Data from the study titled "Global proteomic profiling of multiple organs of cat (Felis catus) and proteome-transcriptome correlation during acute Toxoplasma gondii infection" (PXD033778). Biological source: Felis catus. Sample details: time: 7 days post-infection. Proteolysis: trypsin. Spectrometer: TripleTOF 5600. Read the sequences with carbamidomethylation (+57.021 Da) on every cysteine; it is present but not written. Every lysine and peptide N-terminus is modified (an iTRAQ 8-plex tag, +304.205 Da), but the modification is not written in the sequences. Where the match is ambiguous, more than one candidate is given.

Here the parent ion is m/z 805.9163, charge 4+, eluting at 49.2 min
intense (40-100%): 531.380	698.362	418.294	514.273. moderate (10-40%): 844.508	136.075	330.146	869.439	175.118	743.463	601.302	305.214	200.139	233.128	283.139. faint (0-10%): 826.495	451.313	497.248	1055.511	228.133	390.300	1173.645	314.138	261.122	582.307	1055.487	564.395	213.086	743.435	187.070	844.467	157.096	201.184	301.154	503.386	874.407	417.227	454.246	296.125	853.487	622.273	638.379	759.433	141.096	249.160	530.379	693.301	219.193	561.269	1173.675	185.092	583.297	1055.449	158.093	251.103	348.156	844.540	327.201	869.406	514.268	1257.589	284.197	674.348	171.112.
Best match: LIPDTPYSVNIVALYSDGEGNPSPGQGR
Conf.: fairly high
Mods: only the fixed ones; Explained intensity: 78%; Backbone bonds with an ion: 11 of 27; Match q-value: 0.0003; Protein match: Collagen type XII alpha 1 chain (COL12A1, A0ABI7XGY5); Location: 1993-2020; Measured neutral mass: 3219.636 Da; Residues the ladder does not order: P3-D4, P6-D17, G18-E19, G20-N21, G25-G27
Fragment annotation:
531.380	b2
698.362	y7
418.294	b1
514.273	y5
844.508	b5
136.075	imm Y
330.146	int PYS-H2O
175.118	y1
743.463	b4
601.302	y6
305.214	intact tag
200.139	int NI-CO
233.128	int PY-CO
283.139	int PGQ
826.495	b5-H2O
497.248	y5-NH3
228.133	int NI
390.300	a1
1173.645	b8-H2O
261.122	int PY
1055.487	y11
213.086	int PD
187.070	int GE
157.096	int PS-CO
301.154	y6++
503.386	a2
417.227	y4
561.269	int PYSVN
185.092	int PS
583.297	y6-H2O
158.093	y1-NH3
251.103	int YS
348.156	int PYS
327.201	int VNI
869.406	y9
284.197	int IVA
674.348	int PYSVNI
171.112	int VA